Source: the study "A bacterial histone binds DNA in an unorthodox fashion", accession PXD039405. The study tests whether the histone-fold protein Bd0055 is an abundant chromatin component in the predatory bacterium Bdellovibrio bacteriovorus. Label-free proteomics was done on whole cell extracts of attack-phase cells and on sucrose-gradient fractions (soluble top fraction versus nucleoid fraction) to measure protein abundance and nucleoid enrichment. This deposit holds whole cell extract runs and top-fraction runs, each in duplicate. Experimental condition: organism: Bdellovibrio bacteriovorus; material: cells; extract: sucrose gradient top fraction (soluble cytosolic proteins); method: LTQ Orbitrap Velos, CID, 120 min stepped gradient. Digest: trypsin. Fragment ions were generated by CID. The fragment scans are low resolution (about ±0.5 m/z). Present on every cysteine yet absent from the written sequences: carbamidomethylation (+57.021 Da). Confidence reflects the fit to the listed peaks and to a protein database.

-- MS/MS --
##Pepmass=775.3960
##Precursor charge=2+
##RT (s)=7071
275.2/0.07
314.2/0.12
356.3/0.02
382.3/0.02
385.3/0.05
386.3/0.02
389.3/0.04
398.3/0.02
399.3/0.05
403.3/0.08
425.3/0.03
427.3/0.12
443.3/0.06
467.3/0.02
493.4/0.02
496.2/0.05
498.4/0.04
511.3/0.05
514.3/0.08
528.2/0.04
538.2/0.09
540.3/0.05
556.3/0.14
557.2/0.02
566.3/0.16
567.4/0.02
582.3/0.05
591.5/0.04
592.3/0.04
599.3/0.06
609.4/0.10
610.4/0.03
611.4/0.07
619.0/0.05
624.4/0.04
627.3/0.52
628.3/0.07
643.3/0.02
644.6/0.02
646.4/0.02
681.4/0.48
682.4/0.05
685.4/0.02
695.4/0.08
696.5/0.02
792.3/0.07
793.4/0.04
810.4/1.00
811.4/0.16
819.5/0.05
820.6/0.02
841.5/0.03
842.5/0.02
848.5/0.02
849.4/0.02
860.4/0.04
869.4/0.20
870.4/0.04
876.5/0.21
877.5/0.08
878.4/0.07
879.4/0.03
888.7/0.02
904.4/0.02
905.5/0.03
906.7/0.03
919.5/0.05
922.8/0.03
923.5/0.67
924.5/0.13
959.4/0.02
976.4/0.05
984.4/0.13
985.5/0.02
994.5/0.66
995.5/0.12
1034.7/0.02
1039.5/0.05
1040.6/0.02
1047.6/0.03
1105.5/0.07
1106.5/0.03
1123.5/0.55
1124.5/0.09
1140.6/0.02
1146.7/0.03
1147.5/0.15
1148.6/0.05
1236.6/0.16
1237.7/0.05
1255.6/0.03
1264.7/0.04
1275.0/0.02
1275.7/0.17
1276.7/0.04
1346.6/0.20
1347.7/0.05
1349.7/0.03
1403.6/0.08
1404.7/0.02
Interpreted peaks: 275.2 y3 +AGK, 403.3 y4 +Q, 566.3 y5 +Y, 681.4 y6 +D, 810.4 y7 +E, 923.5 y8 +I, 994.5 y9 +A, 1123.5 y10 +E, 1236.6 y11 +I, 1349.7 y12 +I, 314.2 b3 +AEI, 427.3 b4 +I, 556.3 b5 +E, 627.3 b6 +A, 869.4 b8 +IE, 984.4 b9 +D, 1147.5 b10 +Y, 1275.7 b11 +Q, 1346.6 b12 +A, 1403.6 b13 +G, 385.3 y4-H2O, 792.3 y7-H2O, 905.5 y8-H2O, 976.4 y9-H2O, 1105.5 y10-H2O, 538.2 b5-H2O, 609.4 b6-H2O, 399.3 a4, 599.3 a6, 841.5 a8, 557.2 b5 isotope, 567.4 y5 isotope, 610.4 b6-H2O isotope, 628.3 b6 isotope, 682.4 y6 isotope, 811.4 y7 isotope, 870.4 b8 isotope, 924.5 y8 isotope, 985.5 b9 isotope, 995.5 y9 isotope, 1124.5 y10 isotope, 1148.6 b10 isotope, 1237.7 y11 isotope, 1276.7 b11 isotope, 1347.7 b12 isotope, 1404.7 b13 isotope
Proposed peptide: AEIIEAIEDYQAGK (confidence 99%)
Theoretical neutral mass: 1548.7672 Da
Protein: Nuclease PIN (B9G79_16775, A0A1Z3NC98)
Location: 259-272
Species: Bdellovibrio bacteriovorus
Precursor neutral mass: 1548.777 Da
Residues the ladder does not order: A1-E2